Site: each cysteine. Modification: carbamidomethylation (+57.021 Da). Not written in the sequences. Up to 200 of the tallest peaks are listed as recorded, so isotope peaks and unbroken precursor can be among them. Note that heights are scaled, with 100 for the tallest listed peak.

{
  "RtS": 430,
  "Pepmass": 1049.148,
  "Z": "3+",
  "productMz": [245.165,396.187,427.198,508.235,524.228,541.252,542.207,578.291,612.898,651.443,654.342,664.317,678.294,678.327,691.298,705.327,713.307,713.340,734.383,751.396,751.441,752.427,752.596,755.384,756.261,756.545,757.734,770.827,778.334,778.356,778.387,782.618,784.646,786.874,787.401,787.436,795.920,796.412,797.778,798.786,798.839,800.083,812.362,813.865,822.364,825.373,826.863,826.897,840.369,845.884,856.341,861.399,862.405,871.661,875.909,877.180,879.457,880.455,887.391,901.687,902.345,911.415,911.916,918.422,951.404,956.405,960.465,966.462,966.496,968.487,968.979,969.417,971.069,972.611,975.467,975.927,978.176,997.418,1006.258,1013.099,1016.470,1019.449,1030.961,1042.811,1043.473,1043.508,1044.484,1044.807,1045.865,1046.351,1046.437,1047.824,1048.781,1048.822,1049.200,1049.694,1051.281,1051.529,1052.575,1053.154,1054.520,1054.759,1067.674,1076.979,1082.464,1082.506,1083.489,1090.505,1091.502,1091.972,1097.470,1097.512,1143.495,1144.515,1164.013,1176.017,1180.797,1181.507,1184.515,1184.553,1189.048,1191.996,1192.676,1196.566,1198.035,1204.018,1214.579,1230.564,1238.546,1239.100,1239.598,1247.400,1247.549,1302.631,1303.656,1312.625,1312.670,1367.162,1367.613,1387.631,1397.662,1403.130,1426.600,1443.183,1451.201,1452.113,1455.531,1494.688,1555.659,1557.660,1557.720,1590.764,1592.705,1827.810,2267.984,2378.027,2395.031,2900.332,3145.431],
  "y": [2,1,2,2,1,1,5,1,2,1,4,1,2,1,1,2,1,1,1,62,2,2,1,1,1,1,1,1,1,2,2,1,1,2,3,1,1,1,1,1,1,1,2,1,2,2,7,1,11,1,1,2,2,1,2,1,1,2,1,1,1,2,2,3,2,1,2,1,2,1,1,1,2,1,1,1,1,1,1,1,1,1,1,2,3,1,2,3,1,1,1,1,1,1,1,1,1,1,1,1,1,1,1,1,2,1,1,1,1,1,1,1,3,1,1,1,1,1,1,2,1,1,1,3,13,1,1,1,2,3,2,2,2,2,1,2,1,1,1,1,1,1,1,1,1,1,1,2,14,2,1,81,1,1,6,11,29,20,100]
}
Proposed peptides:
1. DEPAEQGELKEEAEPPAEETSQPPPSEPK	0.85
Molecular formula: C133H205N33O55
Calculated monoisotopic mass: 3144.4259 Da
Matched intensity: 66%
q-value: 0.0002
Protein match: Hypoxia up-regulated protein 1 (Hyou1, Q9JKR6)
Position in protein: 614-642
Peak assignments: 654.342 -> y6, 751.396 -> y7, 879.457 -> y8, 966.496 -> y9, 1196.566 -> y11, 1590.764 -> y15, 960.465 -> y18^2, 1302.631 -> y24^2, 1367.162 -> y25^2, 1451.201 -> y27^2, 542.207 -> b5, 856.341 -> b8, 969.417 -> b9, 1097.512 -> b10, 678.294 -> b12^2, 1555.659 -> b14, 778.334 -> b14^2, 826.863 -> b15^2, 2395.031 -> b22, 1198.035 -> b22^2, 734.383 -> y7-NH3, 786.874 -> y15-H2O^2, 1016.470 -> y19-NH3^2, 951.404 -> b9-H2O, 1030.961 -> b19-H2O^2, 2378.027 -> b22-NH3, 1043.473 -> precursor-NH3^3, 3145.431 -> precursor

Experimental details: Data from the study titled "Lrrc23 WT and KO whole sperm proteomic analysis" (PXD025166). The sample was prepared from Mus musculus. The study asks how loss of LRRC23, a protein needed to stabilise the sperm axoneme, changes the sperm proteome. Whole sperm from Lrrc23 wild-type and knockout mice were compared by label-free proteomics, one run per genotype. Conditions of this sample: material: sperm; genotype: wild type; extract: urea lysate, trypsin digest. Protease for the digest: trypsin. What were the spectra measured on? timsTOF Pro.